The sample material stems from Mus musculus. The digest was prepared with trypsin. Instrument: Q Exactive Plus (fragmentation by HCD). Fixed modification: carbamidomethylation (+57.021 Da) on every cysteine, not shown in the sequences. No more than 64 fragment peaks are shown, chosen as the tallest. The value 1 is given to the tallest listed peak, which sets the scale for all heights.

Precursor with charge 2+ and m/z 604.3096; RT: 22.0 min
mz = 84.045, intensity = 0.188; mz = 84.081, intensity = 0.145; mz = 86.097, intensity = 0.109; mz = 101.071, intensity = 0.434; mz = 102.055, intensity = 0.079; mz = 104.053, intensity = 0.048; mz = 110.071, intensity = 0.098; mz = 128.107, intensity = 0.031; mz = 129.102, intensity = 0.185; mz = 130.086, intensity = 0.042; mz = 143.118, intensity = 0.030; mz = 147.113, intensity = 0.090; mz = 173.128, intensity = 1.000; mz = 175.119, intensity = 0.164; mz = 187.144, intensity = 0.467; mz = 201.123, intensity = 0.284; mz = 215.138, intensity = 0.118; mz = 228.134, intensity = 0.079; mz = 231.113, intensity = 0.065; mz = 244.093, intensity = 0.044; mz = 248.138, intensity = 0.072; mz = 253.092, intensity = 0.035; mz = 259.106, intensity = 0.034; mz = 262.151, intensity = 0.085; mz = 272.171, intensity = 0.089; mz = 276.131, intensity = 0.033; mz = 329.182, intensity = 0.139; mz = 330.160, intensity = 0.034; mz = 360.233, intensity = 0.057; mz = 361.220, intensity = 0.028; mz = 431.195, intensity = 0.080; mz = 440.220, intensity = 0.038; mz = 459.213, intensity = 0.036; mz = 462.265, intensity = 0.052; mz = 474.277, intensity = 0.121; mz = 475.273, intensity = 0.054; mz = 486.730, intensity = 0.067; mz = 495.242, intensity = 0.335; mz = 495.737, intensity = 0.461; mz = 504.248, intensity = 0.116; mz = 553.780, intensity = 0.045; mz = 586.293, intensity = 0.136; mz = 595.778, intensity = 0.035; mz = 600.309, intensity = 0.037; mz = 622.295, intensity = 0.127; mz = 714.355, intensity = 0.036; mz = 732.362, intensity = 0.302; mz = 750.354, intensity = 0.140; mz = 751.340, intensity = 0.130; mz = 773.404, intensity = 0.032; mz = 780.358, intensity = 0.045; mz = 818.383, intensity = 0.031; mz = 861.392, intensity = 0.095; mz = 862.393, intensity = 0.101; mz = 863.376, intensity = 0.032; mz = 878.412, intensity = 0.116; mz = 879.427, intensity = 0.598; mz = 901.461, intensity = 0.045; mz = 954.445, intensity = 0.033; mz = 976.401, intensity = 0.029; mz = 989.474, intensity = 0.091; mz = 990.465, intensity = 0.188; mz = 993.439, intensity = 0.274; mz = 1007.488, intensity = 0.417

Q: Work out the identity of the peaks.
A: y1 147.113; y3 360.233; y4 474.277; y6 732.362; y7 879.427; y7++ 440.220; y8 1007.488; y8++ 504.248; y9++ 553.780; b2 201.123; b3 329.182; y1-H2O 129.102; y1-NH3 130.086; y5-NH3 586.293; y6-H2O 714.355; y8-H2O 989.474; y8-NH3 990.465; y8-H2O++ 495.242; y8-NH3++ 495.737; a2 173.128; int. VQ 228.134; int. EN 244.093; immonium E-H2O 84.045; immonium K-NH3 84.081; immonium Q 101.071; immonium E 102.055

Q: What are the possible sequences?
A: TVQFEENGRK
Probability: 99%

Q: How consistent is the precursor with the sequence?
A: We calculate m/z 604.3069, so the error is +4.4 ppm.